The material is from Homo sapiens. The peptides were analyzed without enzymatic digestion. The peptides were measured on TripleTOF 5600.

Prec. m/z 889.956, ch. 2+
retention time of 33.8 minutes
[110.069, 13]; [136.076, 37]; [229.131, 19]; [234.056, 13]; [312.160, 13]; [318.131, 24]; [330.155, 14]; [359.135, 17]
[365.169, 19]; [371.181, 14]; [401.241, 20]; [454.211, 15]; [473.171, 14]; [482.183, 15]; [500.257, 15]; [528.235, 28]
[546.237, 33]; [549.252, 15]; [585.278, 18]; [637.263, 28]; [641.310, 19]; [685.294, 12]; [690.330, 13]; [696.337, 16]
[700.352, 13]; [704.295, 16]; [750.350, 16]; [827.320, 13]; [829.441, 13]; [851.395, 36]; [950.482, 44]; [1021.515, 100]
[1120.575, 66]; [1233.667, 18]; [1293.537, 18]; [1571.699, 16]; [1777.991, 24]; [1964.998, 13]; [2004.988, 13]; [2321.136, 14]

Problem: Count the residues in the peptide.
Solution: Its length is 17 residues.

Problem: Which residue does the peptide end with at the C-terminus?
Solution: The residue is histidine (H).

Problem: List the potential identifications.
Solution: DITDTLVAVTISEGAHH (confidence 0.99)

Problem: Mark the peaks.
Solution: 1021.515 [y10] | 1120.575 [y11] | 950.482 [y9] | 851.395 [y8] | 546.237 [b5] | 528.235 [b5-H2O] | 637.263 [y6] | 318.131 [internal TDT] | 401.241 [internal VTIS] | 641.310 [b6-H2O] | 1233.667 [y12] | 750.350 [y7] | 330.155 [b3] | 110.069 [imm. H] | 312.160 [b3-H2O] | 829.441 [b8]

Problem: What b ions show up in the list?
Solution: b3, b5 and b8.

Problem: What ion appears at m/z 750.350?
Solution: The ion observed at m/z 750.350 is y7. It represents the last 7 residues (ISEGAHH), charge 1+.